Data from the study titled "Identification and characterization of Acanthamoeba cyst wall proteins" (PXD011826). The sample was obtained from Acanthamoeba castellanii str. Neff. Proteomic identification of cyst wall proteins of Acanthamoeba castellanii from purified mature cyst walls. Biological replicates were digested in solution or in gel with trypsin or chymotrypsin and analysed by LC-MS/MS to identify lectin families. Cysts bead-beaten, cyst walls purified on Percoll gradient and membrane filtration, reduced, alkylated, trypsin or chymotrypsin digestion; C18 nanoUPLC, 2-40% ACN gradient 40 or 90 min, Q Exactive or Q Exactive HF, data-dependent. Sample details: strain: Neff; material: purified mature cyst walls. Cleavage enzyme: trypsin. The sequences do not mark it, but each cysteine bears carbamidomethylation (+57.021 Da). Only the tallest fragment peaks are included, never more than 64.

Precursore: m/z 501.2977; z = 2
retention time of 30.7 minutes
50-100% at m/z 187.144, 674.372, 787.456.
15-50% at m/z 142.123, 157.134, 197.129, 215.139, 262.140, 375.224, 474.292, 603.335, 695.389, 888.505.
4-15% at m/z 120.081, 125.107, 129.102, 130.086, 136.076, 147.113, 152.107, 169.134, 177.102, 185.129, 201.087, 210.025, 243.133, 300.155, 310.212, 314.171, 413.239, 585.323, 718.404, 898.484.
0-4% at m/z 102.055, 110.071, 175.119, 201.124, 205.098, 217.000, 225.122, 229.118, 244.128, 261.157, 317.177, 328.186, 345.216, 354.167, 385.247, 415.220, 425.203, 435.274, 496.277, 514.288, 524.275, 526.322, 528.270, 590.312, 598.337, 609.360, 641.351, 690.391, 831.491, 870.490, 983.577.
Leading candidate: LTLGE[Methyl]VLDK (40%); or something else (60%)
Neutral mass: 1000.581 Da
What each peak is:
- y7, 787.456
- y6, 674.372
- a2, 187.144
- y8, 888.505
- b2, 215.139
- y3, 375.224
- b2-H2O, 197.129
- y4, 474.292
- y2, 262.140
- int LGE[Methyl]V, 413.239
- y1-H2O, 129.102
- int LGE[Methyl], 314.171
- b3-H2O, 310.212
- y1, 147.113
- int GE[Methyl]V, 300.155
- int E[Methyl]V, 243.133
- int GE[Methyl], 201.087
- y1-NH3, 130.086
- b4, 385.247
- int LD, 229.118
- y8-H2O, 870.490
- int E[Methyl]V-H2O, 225.122
- int TLGE[Methyl], 415.220
- y2-H2O, 244.128
- int VLD, 328.186
- int LD-CO, 201.124
- b6-H2O, 609.360